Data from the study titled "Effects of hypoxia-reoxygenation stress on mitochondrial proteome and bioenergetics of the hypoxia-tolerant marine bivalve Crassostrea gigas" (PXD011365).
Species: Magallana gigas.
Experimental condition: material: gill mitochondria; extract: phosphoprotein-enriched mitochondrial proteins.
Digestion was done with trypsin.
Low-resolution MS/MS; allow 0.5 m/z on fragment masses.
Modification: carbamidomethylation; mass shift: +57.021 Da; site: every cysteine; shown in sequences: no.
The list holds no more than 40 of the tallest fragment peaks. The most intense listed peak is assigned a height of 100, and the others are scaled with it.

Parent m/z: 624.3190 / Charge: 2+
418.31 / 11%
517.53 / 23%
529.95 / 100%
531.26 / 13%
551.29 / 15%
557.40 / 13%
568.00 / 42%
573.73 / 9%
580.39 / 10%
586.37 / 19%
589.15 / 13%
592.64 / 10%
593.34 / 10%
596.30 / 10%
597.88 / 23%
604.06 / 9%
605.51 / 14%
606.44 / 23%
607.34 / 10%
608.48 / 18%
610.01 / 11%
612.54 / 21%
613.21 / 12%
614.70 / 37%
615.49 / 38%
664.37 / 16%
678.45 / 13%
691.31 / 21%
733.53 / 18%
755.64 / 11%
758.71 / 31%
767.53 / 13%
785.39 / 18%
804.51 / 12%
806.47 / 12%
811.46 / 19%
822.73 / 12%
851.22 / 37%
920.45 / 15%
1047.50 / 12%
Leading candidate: LSDQIFAYYK
ID confidence: fairly confident
Precursor mass error: +0.0 ppm
Share of listed intensity explained: 20%
Bonds covered: 4 of 9
Neutral mass: 1246.623 Da
Residues whose order the peaks leave open: D3-Q4, F6-K10
Labelled peaks:
568.00	y9++
615.49	p-H2O++
691.31	y5
920.45	b8-H2O
557.40	b5
1047.50	y8
804.51	y6